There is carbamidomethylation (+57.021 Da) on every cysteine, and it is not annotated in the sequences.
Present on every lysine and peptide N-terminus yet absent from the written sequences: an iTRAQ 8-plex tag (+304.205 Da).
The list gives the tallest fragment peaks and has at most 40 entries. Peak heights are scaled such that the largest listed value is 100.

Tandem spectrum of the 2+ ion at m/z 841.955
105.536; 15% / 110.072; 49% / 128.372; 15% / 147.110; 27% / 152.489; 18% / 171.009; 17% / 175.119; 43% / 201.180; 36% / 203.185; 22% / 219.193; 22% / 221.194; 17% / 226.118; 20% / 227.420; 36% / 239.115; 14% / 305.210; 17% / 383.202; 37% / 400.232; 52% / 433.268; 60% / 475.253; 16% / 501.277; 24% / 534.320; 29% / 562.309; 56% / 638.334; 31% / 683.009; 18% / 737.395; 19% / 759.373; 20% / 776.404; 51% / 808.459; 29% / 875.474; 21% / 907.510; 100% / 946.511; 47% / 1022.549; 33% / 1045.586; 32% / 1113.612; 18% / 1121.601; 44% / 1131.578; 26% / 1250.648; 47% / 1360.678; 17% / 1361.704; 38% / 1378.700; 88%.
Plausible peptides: {"QEVDVAVHTPQR": "99%"}
Theoretical neutral mass: 1681.9054 Da
Intensity explained: 64%
Observed mass: 1681.895 Da
Order not fixed by the main ion series: P10-Q11
Ion assignments:
ion	m/z
y8	907.510
b1	433.268
b2	562.309
y3	400.232
b4	776.404
imm(H)	110.072
y11	1250.648
b6	946.511
y10	1121.601
y1	175.119
y3-NH3	383.202
y9	1022.549
b7	1045.586
y5	638.334
a2	534.320
y4	501.277
b5	875.474
int(PQ)	226.118
b4-NH3	759.373
y6	737.395
intact tag	305.210
int(HT)	239.115

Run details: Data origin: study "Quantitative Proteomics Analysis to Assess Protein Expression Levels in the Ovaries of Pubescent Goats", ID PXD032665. Source organism: Capra hircus. The sample: strain: Anhui white goat; material: ovary; itraq mix: prepubertal and pubertal ovaries. The proteins underwent trypsin digestion. The data come from Q Exactive HF.